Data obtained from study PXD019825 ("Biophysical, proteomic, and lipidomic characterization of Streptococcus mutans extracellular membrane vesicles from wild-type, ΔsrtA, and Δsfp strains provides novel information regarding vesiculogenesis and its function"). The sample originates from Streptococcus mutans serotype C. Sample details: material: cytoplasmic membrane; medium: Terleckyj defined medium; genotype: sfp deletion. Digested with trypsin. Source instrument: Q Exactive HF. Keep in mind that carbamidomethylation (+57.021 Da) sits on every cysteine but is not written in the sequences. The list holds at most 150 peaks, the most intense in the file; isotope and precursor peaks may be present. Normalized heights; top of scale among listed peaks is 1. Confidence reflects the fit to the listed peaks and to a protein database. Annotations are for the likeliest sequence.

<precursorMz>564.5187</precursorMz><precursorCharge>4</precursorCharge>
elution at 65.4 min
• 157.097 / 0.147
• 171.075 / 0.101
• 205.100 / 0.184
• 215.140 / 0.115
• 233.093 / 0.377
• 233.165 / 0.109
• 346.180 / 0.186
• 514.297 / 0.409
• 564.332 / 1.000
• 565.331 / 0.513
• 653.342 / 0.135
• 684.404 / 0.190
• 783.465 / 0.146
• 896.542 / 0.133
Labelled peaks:
- 346.180: y(3)
- 653.342: y(6)
Possible peptides:
#1 ESFLENADGSKNYFGHLGNR, 60%
Observed mass: 2254.046 Da